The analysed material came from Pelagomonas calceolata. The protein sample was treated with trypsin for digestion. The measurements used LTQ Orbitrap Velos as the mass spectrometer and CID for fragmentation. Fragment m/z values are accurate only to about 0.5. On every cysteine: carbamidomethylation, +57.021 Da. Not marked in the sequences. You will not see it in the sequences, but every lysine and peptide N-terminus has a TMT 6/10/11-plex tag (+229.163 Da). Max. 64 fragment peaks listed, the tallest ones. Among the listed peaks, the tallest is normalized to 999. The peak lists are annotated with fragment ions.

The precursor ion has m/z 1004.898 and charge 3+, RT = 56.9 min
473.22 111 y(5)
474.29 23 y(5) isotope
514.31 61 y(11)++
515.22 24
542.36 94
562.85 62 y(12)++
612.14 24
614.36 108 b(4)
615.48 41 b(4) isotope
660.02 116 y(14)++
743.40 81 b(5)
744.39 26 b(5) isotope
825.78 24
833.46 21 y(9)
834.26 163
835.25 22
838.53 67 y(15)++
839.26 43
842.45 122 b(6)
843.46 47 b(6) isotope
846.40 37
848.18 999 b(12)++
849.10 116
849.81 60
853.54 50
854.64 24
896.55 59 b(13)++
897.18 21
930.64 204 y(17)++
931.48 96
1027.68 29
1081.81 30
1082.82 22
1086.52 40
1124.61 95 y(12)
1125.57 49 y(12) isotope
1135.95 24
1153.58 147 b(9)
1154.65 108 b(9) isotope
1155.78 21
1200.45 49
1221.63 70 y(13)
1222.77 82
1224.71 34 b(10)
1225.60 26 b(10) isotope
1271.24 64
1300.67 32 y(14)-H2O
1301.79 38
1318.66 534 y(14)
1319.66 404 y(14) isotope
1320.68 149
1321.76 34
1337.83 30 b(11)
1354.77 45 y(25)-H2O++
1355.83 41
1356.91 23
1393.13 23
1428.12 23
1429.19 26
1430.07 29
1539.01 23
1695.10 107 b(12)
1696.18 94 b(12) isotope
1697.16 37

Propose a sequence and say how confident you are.
GVLDEVPVDALKPPPPPSSADGAVAR
Reliability: 0.99
Other possibilities: none found

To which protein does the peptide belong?
UBA domain-containing protein (PCAL00307_LOCUS14435, A0A7S4E9Y1), residues 207 to 232.